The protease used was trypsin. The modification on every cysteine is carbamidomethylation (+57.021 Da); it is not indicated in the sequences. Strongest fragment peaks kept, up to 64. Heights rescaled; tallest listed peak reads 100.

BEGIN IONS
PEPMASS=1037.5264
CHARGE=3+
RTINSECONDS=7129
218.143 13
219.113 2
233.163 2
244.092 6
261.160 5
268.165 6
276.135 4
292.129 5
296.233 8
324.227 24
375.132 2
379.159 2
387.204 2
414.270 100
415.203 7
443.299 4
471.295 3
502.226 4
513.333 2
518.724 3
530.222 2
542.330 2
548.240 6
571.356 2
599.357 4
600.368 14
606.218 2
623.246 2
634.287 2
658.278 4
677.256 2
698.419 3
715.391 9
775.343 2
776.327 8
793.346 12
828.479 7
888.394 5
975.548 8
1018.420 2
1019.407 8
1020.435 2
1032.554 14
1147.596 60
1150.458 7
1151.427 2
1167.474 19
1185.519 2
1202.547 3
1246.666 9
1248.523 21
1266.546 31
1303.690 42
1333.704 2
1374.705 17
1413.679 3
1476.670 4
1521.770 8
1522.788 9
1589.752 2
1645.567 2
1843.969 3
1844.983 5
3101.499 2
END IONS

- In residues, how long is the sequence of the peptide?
  29 residues.

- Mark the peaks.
  414.270 = y4 | 513.333 = y5 +V | 600.368 = y6 +S | 715.391 = y7 +D | 828.479 = y8 +L | 975.548 = y9 +F | 1032.554 = y10 +G | 1147.596 = y11 +N[+0.9840] | 1246.666 = y12 +V | 1303.690 = y13 +G | 1374.705 = y14 +A | 1521.770 = y15 +F | 1844.983 = y18 +PLI | 292.129 = b2 +QY | 379.159 = b3 +S | 623.246 = b5 +PM[+15.9949] | 793.346 = b7 +AV | 1167.474 = b10 +NEM | 1266.546 = b11 +V | 1476.670 = b13 +PL | 1589.752 = b14 +I | 606.218 = b5-NH3 | 677.256 = b6-NH3 | 775.343 = b7-H2O | 776.327 = b7-NH3 | 1018.420 = b9-H2O | 1019.407 = b9-NH3 | 1150.458 = b10-NH3 | 1202.547 = b11-CH4SO | 1248.523 = b11-H2O | 219.113 = internal-FA | 233.163 = internal-IF-CO | 244.092 = internal-NE | 261.160 = internal-IF | 268.165 = internal-PVA | 276.135 = internal-FAG | 324.227 = internal-PLI | 375.132 = internal-NEM | 471.295 = internal-PLIF | 542.330 = internal-PLIFA | 658.278 = internal-PM[+15.9949]AVNE

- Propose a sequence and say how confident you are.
  QYSPM[+15.9949]AVNEMVPLIFAGVN[+0.9840]GFLDSVPVAK 98%

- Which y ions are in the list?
  y4, y5, y6, y7, y8, y9, y10, y11, y12, y13, y14, y15 and y18.

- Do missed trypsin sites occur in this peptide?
  None present.

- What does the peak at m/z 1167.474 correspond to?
  The peak at m/z 1167.474 is the ion b10, which here means the first 10 residues (QYSPMAVNEM), charge 1+.